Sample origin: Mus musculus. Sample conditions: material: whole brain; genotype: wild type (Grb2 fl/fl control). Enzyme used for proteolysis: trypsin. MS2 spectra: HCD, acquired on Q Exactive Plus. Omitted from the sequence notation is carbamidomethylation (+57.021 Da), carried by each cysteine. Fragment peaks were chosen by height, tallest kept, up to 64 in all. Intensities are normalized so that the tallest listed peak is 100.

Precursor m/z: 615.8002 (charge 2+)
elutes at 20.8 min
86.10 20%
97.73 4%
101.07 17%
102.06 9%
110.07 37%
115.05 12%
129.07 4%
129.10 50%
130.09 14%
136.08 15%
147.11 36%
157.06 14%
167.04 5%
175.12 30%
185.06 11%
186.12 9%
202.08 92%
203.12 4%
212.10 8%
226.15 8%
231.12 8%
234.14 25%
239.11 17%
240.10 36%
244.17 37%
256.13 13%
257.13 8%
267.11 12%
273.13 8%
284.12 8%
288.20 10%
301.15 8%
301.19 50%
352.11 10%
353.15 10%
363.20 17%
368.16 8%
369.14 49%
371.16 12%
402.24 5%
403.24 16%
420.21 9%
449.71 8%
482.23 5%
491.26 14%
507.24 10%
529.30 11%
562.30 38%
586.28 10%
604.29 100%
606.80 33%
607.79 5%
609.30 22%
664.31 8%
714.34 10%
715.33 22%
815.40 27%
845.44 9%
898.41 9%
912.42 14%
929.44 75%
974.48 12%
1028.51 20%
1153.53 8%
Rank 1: QQELQPSGESK
Assignment confidence: confident
Competing matches: none close
Formula: C50H83N15O21
Calculated monoisotopic mass: 1229.5888 Da
Matched intensity: 44%
Cleavages seen: 7 of 10
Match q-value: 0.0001
Source protein: Dystonin (Dst, Q91ZU6)
Protein positions: 1534-1544
Order taken from the database: L4-Q5, G8-E9
Fragment assignments:
immonium L/I	86.10
a1+	101.07
immonium E	102.06
y1-H2O+	129.10
y1-NH3+	130.09
y1+	147.11
y2+	234.14
b2-H2O+	239.11
b2-NH3+	240.10
b2+	257.13
b3-H2O+	368.16
b3-NH3+	369.14
internal-PSGE	371.16
y4+	420.21
b4-NH3+	482.23
y5+	507.24
y6-H2O+	586.28
y6+	604.29
precursor-H2O++	606.80
b5-H2O+	609.30
y7-H2O+	714.34
y7-NH3+	715.33
y8+	845.44
y9+	974.48